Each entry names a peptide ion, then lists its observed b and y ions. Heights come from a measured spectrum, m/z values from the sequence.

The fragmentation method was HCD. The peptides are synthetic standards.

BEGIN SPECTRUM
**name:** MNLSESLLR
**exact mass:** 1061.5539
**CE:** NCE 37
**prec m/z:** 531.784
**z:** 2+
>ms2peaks
704.394 / 999 y6
246.091 / 719 b2
817.478 / 599 y7
617.362 / 410 y5
488.319 / 390 y4
931.521 / 280 y8
175.119 / 260 y1
288.203 / 70 y2
359.175 / 60 b3
401.287 / 60 y3
END SPECTRUM

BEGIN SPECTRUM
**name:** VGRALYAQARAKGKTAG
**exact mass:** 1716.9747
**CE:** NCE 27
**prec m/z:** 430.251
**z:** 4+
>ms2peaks
540.309 / 999 y16³⁺
430.259 / 599 y9²⁺
529.807 / 599 y11²⁺
494.288 / 360 y10²⁺
497.319 / 200 b5
611.339 / 190 y12²⁺
660.383 / 90 b6
407.895 / 80 y12³⁺
353.540 / 70 y11³⁺
521.302 / 60 y15³⁺
632.373 / 40 y7
249.163 / 30 b5²⁺
384.235 / 30 b4
248.124 / 20 y3
330.695 / 20 b6²⁺
433.241 / 20 y5
731.420 / 20 b7
147.076 / 10 y2
313.198 / 10 b3
329.861 / 10 y10³⁺
394.741 / 10 y8²⁺
448.262 / 10 b13³⁺
490.960 / 10 b14³⁺
548.322 / 10 b16³⁺
END SPECTRUM

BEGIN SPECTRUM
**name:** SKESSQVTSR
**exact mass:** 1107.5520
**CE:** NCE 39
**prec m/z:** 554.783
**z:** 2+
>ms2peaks
893.432 / 999 y8
764.390 / 769 y7
175.119 / 260 y1
216.134 / 260 b2
677.358 / 190 y6
345.177 / 150 b3
363.199 / 100 y3
590.326 / 100 y5
511.267 / 80 y9²⁺
262.151 / 70 y2
462.267 / 70 y4
END SPECTRUM

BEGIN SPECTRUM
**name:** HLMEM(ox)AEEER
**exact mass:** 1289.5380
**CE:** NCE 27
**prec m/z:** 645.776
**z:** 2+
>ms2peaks
1040.402 / 999 y8
251.150 / 906 b2
1153.486 / 280 y9
909.362 / 186 y7
304.162 / 160 y2
987.391 / 107 b8
175.119 / 80 y1
382.191 / 80 b3
633.284 / 80 y5
780.319 / 80 y6
511.233 / 67 b4
858.348 / 67 b7
433.204 / 53 y3
562.247 / 40 y4
577.247 / 40 y9²⁺
1116.434 / 40 b9
729.306 / 27 b6
END SPECTRUM

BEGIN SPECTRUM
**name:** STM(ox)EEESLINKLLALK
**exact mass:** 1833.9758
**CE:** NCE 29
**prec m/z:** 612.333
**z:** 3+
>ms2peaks
823.955 / 999 y14²⁺
750.438 / 709 y13²⁺
685.916 / 300 y12²⁺
189.087 / 260 b2
147.113 / 160 y1
799.540 / 160 y7
621.395 / 150 y11²⁺
556.874 / 100 y10²⁺
260.197 / 90 y2
557.402 / 80 y5
912.624 / 80 y8
400.274 / 60 y7²⁺
444.318 / 60 y4
456.816 / 60 y8²⁺
1112.740 / 60 y10
331.234 / 50 y3
336.122 / 50 b3
685.497 / 50 y6
513.358 / 40 y9²⁺
465.165 / 30 b4
874.479 / 30 y15²⁺
343.252 / 20 y6²⁺
594.208 / 20 b5
844.942 / 20 b15²⁺
1025.708 / 20 y9
1241.783 / 20 y11
END SPECTRUM

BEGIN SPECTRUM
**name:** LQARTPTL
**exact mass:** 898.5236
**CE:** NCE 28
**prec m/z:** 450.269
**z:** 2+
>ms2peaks
658.388 / 999 y6
786.447 / 300 y7
242.150 / 230 b2
384.722 / 210 b7²⁺
768.436 / 160 b7
132.102 / 140 y1
570.336 / 90 b5
393.727 / 60 y7²⁺
587.351 / 60 y5
330.202 / 50 y3
469.288 / 30 b4
285.672 / 20 b5²⁺
313.187 / 20 b3
334.198 / 20 b6²⁺
233.150 / 10 y2
431.250 / 10 y4
END SPECTRUM

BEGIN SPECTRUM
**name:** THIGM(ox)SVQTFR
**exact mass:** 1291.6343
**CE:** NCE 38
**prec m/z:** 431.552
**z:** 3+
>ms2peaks
551.294 / 999 y4
239.114 / 759 b2
175.119 / 460 y1
409.219 / 460 b4
423.235 / 370 y3
352.198 / 360 b3
556.255 / 220 b5
322.187 / 170 y2
643.287 / 130 b6
276.150 / 70 y4²⁺
278.631 / 50 b5²⁺
650.362 / 40 y5
737.394 / 40 y6
322.147 / 20 b6²⁺
325.685 / 20 y5²⁺
END SPECTRUM

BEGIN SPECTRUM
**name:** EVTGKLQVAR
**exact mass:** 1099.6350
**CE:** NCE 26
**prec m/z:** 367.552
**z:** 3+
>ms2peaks
436.769 / 999 y8²⁺
386.245 / 569 y7²⁺
586.367 / 320 y5
473.283 / 210 y4
345.224 / 160 y3
357.735 / 130 y6²⁺
246.156 / 90 y2
428.250 / 70 b8²⁺
175.119 / 50 y1
486.303 / 30 y9²⁺
229.118 / 20 b2
714.462 / 20 y6
771.484 / 20 y7
END SPECTRUM

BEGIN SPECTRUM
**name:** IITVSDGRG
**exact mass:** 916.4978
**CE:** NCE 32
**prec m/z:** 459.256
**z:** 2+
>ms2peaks
691.337 / 999 y7
289.162 / 260 y3
491.221 / 230 y5
227.175 / 160 b2
590.289 / 160 y6
804.421 / 150 y8
404.189 / 40 y4
402.714 / 30 y8²⁺
328.223 / 20 b3
END SPECTRUM

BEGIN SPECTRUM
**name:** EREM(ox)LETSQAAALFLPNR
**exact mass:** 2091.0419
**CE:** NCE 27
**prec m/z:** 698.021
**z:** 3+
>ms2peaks
646.367 / 999 y5
386.215 / 529 y3
596.269 / 500 b10²⁺
759.451 / 460 y6
830.488 / 430 y7
499.299 / 400 y4
667.306 / 350 b12²⁺
631.788 / 290 b11²⁺
901.525 / 290 y8
972.562 / 140 y9
804.356 / 130 b6
560.751 / 110 b9²⁺
723.848 / 90 b13²⁺
453.205 / 80 b7²⁺
905.403 / 80 b7
1333.605 / 80 b12
675.313 / 70 b5
175.119 / 60 y1
992.435 / 60 b8
1120.494 / 60 b9
496.721 / 40 b8²⁺
1191.531 / 40 b10
380.229 / 30 y6²⁺
562.229 / 30 b4
1100.621 / 30 y10
1262.568 / 30 b11
797.383 / 20 b14²⁺
286.151 / 10 b2
1446.689 / 10 b13
END SPECTRUM

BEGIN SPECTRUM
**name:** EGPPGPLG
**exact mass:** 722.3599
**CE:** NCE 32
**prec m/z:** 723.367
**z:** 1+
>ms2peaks
537.303 / 999 y6
440.250 / 300 y5
286.176 / 180 y3
438.198 / 70 b5
284.124 / 50 b3
648.335 / 50 b7
187.071 / 30 b2
343.198 / 30 y4
594.325 / 30 y7
END SPECTRUM